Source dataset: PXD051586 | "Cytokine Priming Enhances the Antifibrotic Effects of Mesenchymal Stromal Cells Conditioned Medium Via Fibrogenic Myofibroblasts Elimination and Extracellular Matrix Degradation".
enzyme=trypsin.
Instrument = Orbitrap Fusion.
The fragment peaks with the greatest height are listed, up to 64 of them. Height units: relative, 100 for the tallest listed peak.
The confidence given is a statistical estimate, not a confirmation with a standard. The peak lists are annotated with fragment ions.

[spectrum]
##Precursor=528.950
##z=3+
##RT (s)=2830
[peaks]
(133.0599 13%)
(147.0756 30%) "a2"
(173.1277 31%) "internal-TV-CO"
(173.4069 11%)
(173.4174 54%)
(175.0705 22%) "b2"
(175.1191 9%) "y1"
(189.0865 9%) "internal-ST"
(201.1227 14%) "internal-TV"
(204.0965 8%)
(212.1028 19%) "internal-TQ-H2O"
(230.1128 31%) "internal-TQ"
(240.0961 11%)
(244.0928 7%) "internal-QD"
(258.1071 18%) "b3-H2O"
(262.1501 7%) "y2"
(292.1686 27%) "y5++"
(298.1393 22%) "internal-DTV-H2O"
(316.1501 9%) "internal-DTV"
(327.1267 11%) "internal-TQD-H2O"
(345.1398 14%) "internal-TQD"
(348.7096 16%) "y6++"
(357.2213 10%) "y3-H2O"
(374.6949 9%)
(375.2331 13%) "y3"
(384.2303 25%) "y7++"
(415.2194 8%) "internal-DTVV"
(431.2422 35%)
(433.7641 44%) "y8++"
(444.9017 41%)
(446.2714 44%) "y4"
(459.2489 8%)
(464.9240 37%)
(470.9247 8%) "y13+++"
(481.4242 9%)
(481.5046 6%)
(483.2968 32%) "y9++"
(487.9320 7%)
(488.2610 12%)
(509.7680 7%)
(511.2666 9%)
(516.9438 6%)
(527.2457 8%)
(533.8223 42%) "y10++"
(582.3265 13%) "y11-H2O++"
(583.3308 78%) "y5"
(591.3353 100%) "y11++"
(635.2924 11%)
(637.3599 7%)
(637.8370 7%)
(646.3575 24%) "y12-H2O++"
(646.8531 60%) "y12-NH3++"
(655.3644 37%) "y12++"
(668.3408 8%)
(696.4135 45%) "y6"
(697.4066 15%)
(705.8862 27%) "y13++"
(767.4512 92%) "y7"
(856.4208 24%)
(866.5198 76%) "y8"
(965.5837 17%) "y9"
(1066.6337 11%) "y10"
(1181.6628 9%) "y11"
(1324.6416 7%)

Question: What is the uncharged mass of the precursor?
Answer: First m/z − 1.00728, then × 3: 1583.828 Da.

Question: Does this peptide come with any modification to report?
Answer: No modifications to list.

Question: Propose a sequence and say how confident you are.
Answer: SSTQDTVVALHALSR
Estimated confidence: 99%